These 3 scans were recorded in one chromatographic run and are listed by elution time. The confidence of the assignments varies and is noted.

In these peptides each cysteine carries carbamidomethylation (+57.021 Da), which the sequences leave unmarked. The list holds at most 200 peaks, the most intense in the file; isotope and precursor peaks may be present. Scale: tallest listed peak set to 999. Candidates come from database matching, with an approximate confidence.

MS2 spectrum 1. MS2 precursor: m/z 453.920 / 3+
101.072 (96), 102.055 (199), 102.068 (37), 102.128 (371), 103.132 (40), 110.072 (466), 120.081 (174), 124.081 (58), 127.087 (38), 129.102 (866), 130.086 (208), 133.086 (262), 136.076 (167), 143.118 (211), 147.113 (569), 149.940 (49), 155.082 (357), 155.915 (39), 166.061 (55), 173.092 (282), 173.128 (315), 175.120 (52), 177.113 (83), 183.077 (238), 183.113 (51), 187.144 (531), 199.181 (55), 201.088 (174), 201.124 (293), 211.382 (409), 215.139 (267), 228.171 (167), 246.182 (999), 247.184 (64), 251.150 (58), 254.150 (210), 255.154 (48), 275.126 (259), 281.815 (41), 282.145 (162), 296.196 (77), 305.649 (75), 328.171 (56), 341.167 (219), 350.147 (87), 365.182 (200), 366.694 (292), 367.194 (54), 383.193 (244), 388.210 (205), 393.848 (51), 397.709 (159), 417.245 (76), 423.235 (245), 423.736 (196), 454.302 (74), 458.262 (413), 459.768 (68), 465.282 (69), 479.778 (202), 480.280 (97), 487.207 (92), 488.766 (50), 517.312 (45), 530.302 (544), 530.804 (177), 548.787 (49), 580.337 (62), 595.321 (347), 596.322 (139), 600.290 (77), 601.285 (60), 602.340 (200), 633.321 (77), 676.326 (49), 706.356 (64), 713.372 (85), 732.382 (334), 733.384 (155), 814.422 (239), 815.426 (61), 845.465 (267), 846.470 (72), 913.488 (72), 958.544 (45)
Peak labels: 246.182 -> y2 | 129.102 -> y1-H2O | 147.113 -> y1 | 530.302 -> y9++ | 187.144 -> internal TI-CO | 110.072 -> immonium H | 458.262 -> y4 | 595.321 -> y5 | 732.382 -> y6 | 173.128 -> internal VT-CO | 201.124 -> internal VT | 366.694 -> y6++ | 173.092 -> a2 | 845.465 -> y7 | 215.139 -> internal TI | 275.126 -> internal HH | 423.235 -> y7++ | 383.193 -> b4-H2O | 183.077 -> b2-H2O | 130.086 -> y1-NH3 | 388.210 -> internal IHH | 479.778 -> y8++ | 102.055 -> a1 | 423.736 -> y7++ isotope | 530.804 -> y9++ isotope | 201.088 -> b2 | 228.171 -> y2-H2O | 282.145 -> b3-H2O | 733.384 -> y6 isotope | 596.322 -> y5 isotope | 480.280 -> y8++ isotope | 487.207 -> internal HHPD | 350.147 -> internal HPD | 846.470 -> y7 isotope | 465.282 -> internal TIIH | 247.184 -> y2 isotope | 251.150 -> internal IH | 367.194 -> y6++ isotope | 183.113 -> internal VT-H2O | 958.544 -> y8
Plausible peptides:
#1 EAVTIIHHPDVK isolated at M+1	99%
Molecular formula: C61H99N17O18 | Bond coverage: 9 of 11 | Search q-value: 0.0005

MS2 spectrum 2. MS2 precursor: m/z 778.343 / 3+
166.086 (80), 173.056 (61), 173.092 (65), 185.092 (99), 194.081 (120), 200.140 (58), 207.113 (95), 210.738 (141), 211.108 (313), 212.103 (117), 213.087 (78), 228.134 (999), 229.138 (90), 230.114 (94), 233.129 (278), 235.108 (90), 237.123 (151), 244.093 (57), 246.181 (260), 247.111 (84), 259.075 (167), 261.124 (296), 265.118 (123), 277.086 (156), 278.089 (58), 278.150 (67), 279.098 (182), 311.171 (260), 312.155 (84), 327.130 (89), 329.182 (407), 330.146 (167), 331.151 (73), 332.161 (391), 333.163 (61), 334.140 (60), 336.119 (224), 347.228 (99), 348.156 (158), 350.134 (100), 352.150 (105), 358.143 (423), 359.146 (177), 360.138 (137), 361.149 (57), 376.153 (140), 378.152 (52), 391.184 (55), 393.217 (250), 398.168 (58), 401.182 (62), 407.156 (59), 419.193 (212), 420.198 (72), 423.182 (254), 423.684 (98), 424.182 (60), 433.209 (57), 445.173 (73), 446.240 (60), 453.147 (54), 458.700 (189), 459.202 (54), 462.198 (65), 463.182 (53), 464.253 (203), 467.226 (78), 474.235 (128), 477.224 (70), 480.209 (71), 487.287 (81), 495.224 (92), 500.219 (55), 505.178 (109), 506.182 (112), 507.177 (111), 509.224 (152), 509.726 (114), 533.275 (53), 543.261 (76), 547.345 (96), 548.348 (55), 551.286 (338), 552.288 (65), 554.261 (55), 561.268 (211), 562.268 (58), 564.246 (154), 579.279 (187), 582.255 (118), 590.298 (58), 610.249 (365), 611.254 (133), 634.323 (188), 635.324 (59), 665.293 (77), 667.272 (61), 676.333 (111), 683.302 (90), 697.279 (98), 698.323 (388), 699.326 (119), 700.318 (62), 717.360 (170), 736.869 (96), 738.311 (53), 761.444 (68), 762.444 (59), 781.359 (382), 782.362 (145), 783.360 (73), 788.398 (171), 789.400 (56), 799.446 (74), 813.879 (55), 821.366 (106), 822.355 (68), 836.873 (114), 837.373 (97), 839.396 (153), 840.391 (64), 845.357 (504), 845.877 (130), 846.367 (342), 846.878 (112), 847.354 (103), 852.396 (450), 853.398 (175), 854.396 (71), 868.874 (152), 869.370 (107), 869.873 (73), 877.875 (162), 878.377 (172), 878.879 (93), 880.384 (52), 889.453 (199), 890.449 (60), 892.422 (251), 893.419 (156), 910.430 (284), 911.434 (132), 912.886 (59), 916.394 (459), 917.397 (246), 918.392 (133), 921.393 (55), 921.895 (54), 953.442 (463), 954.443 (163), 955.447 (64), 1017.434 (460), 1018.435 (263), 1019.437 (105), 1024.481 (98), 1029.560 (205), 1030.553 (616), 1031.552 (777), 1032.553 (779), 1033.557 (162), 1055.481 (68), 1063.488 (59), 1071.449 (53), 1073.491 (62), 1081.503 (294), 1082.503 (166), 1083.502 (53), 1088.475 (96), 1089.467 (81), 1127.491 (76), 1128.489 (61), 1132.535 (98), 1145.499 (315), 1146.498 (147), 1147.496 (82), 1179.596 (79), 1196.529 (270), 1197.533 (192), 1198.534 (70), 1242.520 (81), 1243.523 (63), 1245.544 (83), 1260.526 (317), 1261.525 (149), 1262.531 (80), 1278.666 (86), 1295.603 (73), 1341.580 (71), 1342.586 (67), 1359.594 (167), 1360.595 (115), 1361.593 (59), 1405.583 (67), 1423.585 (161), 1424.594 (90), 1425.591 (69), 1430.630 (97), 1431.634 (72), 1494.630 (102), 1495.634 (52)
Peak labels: 228.134 -> b2 | 845.357 -> y7 | 953.442 -> y9-CH4SO | 1017.434 -> y9 | 916.394 -> y8 | 852.396 -> y8-CH4SO | 329.182 -> b3 | 332.161 -> internal PYA | 781.359 -> y7-CH4SO | 610.249 -> internal PYAYD | 846.367 -> y7 isotope | 551.286 -> y5 | 1260.526 -> y12 | 1145.499 -> y11 | 211.108 -> b2-NH3 | 261.124 -> internal PY | 1081.503 -> y11-CH4SO | 910.430 -> b8 | 233.129 -> internal PY-CO | 1196.529 -> y12-CH4SO | 1018.435 -> y9 isotope | 246.181 -> y2 | 311.171 -> b3-H2O | 423.182 -> y7++ | 892.422 -> b8-H2O | 393.217 -> y3 | 917.397 -> y8 isotope | 336.119 -> internal YDG | 419.193 -> internal SPYA | 561.268 -> b5-H2O | 464.253 -> y4 | 1197.533 -> y12-CH4SO isotope | 458.700 -> y8++ | 579.279 -> b5 | 279.098 -> internal YD | 853.398 -> y8-CH4SO isotope | 878.377 -> y16++ isotope | 330.146 -> internal YSP-H2O | 1359.594 -> y13-CH4SO | 1082.503 -> y11-CH4SO isotope | 954.443 -> y9-CH4SO isotope | 877.875 -> y16++ | 1423.585 -> y13 | 348.156 -> internal YSP | 893.419 -> b8-H2O isotope | 564.246 -> y11-H2O++ | 839.396 -> b7 | 509.224 -> y9++ | 868.874 -> y16-H2O++ | 237.123 -> internal TY-CO | 1261.525 -> y12 isotope | 1146.498 -> y11 isotope | 782.362 -> y7-CH4SO isotope | 611.254 -> internal PYAYD isotope | 911.434 -> b8 isotope | 845.877 -> y16-CH4SO++ | 474.235 -> b4-H2O | 265.118 -> internal TY | 212.103 -> internal QT-H2O | 1360.595 -> y13-CH4SO isotope | 509.726 -> y9++ isotope | 676.333 -> b6 | 869.370 -> y16-H2O++ isotope | 352.150 -> internal TYS | 1019.437 -> y9 2nd isotope | 1494.630 -> y14 | 350.134 -> internal AYD | 185.092 -> internal SP | 423.684 -> y7++ isotope | 1024.481 -> y10-CH4SO | 1430.630 -> y14-CH4SO | 1088.475 -> y10 | 207.113 -> internal YA-CO | 230.114 -> internal QT | 878.879 -> y16++ 2nd isotope | 495.224 -> internal PYAY | 229.138 -> b2 isotope | 235.108 -> internal YA | 1424.594 -> y13 isotope | 247.111 -> internal M[Oxidation]V | 312.155 -> b3-NH3 | 1245.544 -> b11 | 1147.496 -> y11 2nd isotope | 1242.520 -> y12-H2O | 487.287 -> y5-CH4SO | 1262.531 -> y12 2nd isotope | 665.293 -> y6-NH3 | 1127.491 -> y11-H2O | 869.873 -> y16-H2O++ 2nd isotope | 331.151 -> internal YSP-H2O isotope | 783.360 -> y7-CH4SO 2nd isotope | 1431.634 -> y14-CH4SO isotope | 420.198 -> internal SPYA isotope | 854.396 -> y8-CH4SO 2nd isotope | 480.209 -> internal QTYS | 1198.534 -> y12-CH4SO 2nd isotope | 477.224 -> y9-CH4SO++ | 1425.591 -> y13 2nd isotope | 1055.481 -> b9-H2O | 1405.583 -> y13-H2O | 552.288 -> y5 isotope | 173.092 -> internal AT | 955.447 -> y9-CH4SO 2nd isotope | 1243.523 -> y12-H2O isotope | 1073.491 -> b9 | 667.272 -> internal PYAYDG | 333.163 -> internal PYA isotope | 1128.489 -> y11-H2O isotope | 173.056 -> internal DG | 446.240 -> y4-H2O | 334.140 -> internal TYS-H2O | 424.182 -> y7++ 2nd isotope | 912.886 -> y17-NH3++ | 407.156 -> internal AYDG | 1361.593 -> y13-CH4SO 2nd isotope | 398.168 -> internal YAY | 562.268 -> b5-H2O isotope | 200.140 -> a2 | 244.093 -> internal DGA | 500.219 -> y9-H2O++ | 391.184 -> y7-CH4SO++ | 921.393 -> y17++ | 453.147 -> internal AM[Dioxidation]MS | 921.895 -> y17++ isotope | 459.202 -> y8++ isotope | 1071.449 -> y10-NH3 | 533.275 -> y5-H2O | 1083.502 -> y11-CH4SO 2nd isotope | 1495.634 -> y14 isotope
Plausible peptides:
#1 VQTYSPYAYDGATAM[Dioxidation]MSAM[Oxidation]VK	45%
#2 VQTYSPYAYDGATAMM[Dioxidation]SAM[Oxidation]VK	40%
Species: Cupriavidus necator

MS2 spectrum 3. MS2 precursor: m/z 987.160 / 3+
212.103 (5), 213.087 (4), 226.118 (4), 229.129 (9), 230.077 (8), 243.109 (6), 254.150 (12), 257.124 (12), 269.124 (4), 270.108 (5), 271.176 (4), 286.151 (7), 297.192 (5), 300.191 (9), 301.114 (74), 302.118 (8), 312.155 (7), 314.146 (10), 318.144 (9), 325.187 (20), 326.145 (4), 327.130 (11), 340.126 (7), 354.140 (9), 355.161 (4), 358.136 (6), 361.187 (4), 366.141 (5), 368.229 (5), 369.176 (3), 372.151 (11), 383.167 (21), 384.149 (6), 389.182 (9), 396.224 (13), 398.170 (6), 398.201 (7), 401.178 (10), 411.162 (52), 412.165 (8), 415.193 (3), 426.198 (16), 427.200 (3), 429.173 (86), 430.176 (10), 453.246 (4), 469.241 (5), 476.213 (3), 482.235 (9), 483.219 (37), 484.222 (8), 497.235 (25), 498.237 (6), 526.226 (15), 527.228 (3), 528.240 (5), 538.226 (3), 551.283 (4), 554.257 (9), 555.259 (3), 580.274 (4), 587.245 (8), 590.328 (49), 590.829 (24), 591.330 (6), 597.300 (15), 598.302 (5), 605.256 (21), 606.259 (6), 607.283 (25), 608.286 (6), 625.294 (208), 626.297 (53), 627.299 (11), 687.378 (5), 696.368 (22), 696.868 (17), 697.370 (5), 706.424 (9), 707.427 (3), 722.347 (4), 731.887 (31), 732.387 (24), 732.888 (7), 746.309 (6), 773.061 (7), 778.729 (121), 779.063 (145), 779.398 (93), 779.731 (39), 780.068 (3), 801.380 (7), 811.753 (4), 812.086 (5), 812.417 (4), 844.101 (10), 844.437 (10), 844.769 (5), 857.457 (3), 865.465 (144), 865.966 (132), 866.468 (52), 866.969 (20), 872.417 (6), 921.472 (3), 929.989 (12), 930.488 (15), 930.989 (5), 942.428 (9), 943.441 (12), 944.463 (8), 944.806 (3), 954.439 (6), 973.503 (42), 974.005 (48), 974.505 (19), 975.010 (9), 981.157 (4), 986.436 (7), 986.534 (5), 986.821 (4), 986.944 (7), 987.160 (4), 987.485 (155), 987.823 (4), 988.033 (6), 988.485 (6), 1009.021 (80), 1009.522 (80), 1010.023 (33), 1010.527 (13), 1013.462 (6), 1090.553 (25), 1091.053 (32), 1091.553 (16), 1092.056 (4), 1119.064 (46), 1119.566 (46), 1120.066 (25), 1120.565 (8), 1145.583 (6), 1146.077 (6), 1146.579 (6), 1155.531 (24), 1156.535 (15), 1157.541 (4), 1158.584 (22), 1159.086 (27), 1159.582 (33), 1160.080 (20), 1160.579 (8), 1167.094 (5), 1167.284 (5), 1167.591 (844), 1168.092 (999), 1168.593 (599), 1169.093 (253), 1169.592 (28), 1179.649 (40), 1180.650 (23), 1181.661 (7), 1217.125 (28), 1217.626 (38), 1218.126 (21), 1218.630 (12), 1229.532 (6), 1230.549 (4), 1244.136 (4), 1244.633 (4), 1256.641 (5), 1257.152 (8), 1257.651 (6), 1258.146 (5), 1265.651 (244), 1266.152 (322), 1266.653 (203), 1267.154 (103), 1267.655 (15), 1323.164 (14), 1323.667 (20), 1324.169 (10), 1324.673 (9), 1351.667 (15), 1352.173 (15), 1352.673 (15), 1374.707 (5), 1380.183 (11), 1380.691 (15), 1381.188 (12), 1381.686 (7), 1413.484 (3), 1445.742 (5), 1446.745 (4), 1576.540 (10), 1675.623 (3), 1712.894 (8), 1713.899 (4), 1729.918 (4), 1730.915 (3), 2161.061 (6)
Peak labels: 1168.092 -> y22++ isotope | 1167.591 -> y22++ | 1168.593 -> y22++ 2nd isotope | 1266.152 -> y24++ isotope | 1169.093 -> y22++ 3rd isotope | 1265.651 -> y24++ | 625.294 -> b8 | 1266.653 -> y24++ 2nd isotope | 865.465 -> y16++ | 865.966 -> y16++ isotope | 1267.154 -> y24++ 3rd isotope | 429.173 -> b6 | 1009.021 -> y19++ | 1009.522 -> y19++ isotope | 301.114 -> internal AGGD | 626.297 -> b8 isotope | 866.468 -> y16++ 2nd isotope | 411.162 -> b6-H2O | 590.328 -> y10++ | 974.005 -> y18++ isotope | 1119.566 -> y21++ isotope | 1119.064 -> y21++ | 973.503 -> y18++ | 1179.649 -> y10 | 1217.626 -> y23++ isotope | 1010.023 -> y19++ 2nd isotope | 1159.582 -> y22-H2O++ 2nd isotope | 1091.053 -> y20++ isotope | 731.887 -> y13++ | 1217.125 -> y23++ | 1159.086 -> y22-H2O++ isotope | 1120.066 -> y21++ 2nd isotope | 1090.553 -> y20++ | 607.283 -> b8-H2O | 590.829 -> y10++ isotope | 732.387 -> y13++ isotope | 1180.650 -> y10 isotope | 696.368 -> y12++ | 1158.584 -> y22-H2O++ | 1218.126 -> y23++ 2nd isotope | 605.256 -> internal PGYASE | 1160.080 -> y22-H2O++ 3rd isotope | 1323.667 -> y25++ isotope | 866.969 -> y16++ 3rd isotope | 974.505 -> y18++ 2nd isotope | 696.868 -> y12++ isotope | 1091.553 -> y20++ 2nd isotope | 1351.667 -> y26++ | 930.488 -> y17++ isotope | 1352.673 -> y26++ 2nd isotope | 1380.691 -> y27++ isotope | 597.300 -> a8 | 1352.173 -> y26++ isotope | 526.226 -> b7 | 1323.164 -> y25++ | 1010.527 -> y19++ 3rd isotope | 929.989 -> y17++ | 254.150 -> internal VPG | 1218.630 -> y23++ 3rd isotope | 1381.188 -> y27++ 2nd isotope | 257.124 -> b4 | 627.299 -> b8 2nd isotope | 1380.183 -> y27++ | 327.130 -> internal GGDP | 1324.169 -> y25++ 2nd isotope | 430.176 -> b6 isotope | 314.146 -> b5 | 401.178 -> a6 | 318.144 -> internal PGY | 389.182 -> internal PGYA | 1324.673 -> y25++ 3rd isotope | 706.424 -> y6 | 229.129 -> a4 | 942.428 -> b11 | 975.010 -> y18++ 3rd isotope | 1120.565 -> y21++ 3rd isotope | 302.118 -> internal AGGD isotope | 230.077 -> internal GGD | 412.165 -> b6-H2O isotope | 1257.152 -> y24-H2O++ isotope | 1712.894 -> y16-NH3 | 312.155 -> internal DPV | 732.888 -> y13++ 2nd isotope | 1381.686 -> y27++ 3rd isotope | 1181.661 -> y10 2nd isotope | 286.151 -> a5 | 608.286 -> b8-H2O isotope | 1013.462 -> b12 | 591.330 -> y10++ 2nd isotope | 606.259 -> internal PGYASE isotope | 1257.651 -> y24-H2O++ 2nd isotope | 930.989 -> y17++ 2nd isotope | 1445.742 -> y13-NH3 | 270.108 -> internal GDP | 697.370 -> y12++ 2nd isotope | 1374.707 -> y12-NH3 | 598.302 -> a8 isotope | 1256.641 -> y24-H2O++ | 1258.146 -> y24-H2O++ 3rd isotope | 551.283 -> internal PGIAPD | 1092.056 -> y20++ 3rd isotope | 987.160 -> parent+++ isotope | 271.176 -> y2-NH3 | 986.821 -> parent+++ | 722.347 -> b9 | 1446.745 -> y13-NH3 isotope | 1713.899 -> y16-NH3 isotope | 213.087 -> internal DP | 1729.918 -> y16 | 981.157 -> parent-NH3+++ | 369.176 -> internal GDPV | 707.427 -> y6 isotope | 527.228 -> b7 isotope | 921.472 -> y17-NH3++ | 1730.915 -> y16 isotope | 476.213 -> internal PGYAS
Plausible peptides:
#1 GAAGGDPVPGYASEPGIAPDSRTETFVAIR isolated at M+1	99%
Molecular formula: C129H200N36O44 | Bond coverage: 16 of 29 | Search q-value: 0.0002 | Species: Cupriavidus necator

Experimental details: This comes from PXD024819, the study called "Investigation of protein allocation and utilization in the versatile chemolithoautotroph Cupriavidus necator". The sample was taken from Cupriavidus necator H16. Recorded for this sample: strain: H16 (DSM 428); genome: GCA_000009285.2; material: whole cells; setting: chemostat steady state; medium: minimal medium, ammonium limitation (fructose carbon source); dilution rate: 0.25 per hour. Enzyme used for proteolysis: trypsin. For these measurements the instrument was Q Exactive HF and fragmentation was done by HCD.